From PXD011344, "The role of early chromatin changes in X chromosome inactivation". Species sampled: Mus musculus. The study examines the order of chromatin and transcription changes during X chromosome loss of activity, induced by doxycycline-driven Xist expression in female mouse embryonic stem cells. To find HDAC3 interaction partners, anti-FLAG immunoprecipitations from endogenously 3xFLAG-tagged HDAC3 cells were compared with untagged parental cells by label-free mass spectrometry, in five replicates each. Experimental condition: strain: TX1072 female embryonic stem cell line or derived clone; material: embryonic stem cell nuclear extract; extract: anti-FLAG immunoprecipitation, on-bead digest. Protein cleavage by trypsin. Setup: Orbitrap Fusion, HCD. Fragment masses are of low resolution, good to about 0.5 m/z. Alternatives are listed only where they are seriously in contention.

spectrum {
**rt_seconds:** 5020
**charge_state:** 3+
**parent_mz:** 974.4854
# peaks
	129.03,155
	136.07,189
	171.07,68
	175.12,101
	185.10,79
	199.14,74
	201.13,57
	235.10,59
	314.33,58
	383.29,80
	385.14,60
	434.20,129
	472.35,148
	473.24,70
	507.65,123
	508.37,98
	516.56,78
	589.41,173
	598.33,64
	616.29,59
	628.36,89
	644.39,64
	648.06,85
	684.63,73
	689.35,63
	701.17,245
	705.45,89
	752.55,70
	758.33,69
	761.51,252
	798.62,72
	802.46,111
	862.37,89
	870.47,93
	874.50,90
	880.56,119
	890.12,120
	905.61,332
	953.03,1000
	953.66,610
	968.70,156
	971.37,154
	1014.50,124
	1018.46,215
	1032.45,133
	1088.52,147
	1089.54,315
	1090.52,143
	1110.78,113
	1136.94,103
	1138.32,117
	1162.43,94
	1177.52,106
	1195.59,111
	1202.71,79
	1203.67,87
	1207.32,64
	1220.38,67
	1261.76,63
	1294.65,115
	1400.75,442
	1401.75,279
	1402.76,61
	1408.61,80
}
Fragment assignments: imm Y (136.07), y1 (175.12), y3 (385.14), b4 (434.20), y4 (472.35), b11++ (598.33), a6 (616.29), b6 (644.39), b12++ (648.06), y13++ (701.17), b14-H2O++ (752.55), b14++ (761.51), y7 (802.46), b8 (874.50), y8 (905.61), parent-H2O+++ (968.70), b10-H2O (1014.50), y9 (1018.46), b10 (1032.45), y10 (1089.54), y10 isotope (1090.52), b11-H2O (1177.52), b11 (1195.59), y11 (1202.71), b12 (1294.65), y13 (1400.75), y13 isotope (1401.75), b13 (1408.61)
Best hit: AD(-h2o)HQPLTEASYVNLPTIALCNTDSPLR (prob. 0.80)
Neutral mass: 2920.434 Da